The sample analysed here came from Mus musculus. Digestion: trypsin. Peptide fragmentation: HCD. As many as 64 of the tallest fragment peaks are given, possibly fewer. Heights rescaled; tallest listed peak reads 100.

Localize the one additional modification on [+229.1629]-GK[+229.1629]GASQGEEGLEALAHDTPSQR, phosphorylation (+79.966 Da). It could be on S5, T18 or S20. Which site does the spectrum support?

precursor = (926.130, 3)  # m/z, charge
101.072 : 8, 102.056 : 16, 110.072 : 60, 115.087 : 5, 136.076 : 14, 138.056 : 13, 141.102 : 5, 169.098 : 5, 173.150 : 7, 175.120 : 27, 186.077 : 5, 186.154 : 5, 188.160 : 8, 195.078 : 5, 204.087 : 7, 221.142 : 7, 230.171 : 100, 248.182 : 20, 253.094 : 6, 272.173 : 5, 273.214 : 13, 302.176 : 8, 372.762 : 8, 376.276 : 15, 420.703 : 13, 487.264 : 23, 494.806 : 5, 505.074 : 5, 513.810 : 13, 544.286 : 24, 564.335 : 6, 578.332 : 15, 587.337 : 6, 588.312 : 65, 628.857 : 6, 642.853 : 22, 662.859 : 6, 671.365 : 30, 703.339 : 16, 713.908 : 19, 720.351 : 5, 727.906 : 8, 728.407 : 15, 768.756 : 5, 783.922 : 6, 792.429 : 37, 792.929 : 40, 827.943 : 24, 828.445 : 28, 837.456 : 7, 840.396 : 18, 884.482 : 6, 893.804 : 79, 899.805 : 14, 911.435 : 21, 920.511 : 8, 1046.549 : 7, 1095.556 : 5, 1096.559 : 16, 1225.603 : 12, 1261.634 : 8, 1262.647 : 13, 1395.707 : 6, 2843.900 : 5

S5 bears the modification, and the peptide is [+229.1629]-GK[+229.1629]GAS[+79.9663]QGEEGLEALAHDTPSQR. ion(s): y5 at 588.312, y7 at 840.396 and y8 at 911.435 | fits: S5 | does not fit: T18. S5 fits y4 at 487.264, y5 at 588.312 and y8 at 911.435; the alternative, S20, fails to.

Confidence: confident, 99%
Peak identities:
230.171,whole tag
588.312,y5
110.072,imm H
792.929,b12-H3PO4 2+ 13C
792.429,b12-H3PO4 2+
671.365,b10-H3PO4 2+
828.445,b13-H3PO4 2+ 13C
175.120,y1
827.943,b13-H3PO4 2+
487.264,y4
642.853,b9-H3PO4 2+
911.435,y8
840.396,y7
102.056,imm E
703.339,y6
578.332,b8-H3PO4 2+
513.810,b7-H3PO4 2+
420.703,y7 2+
101.072,imm Q
727.906,b11-H3PO4 2+
884.482,b14-H3PO4 2+
253.094,int(HD)
1095.556,y10
720.351,b10 2+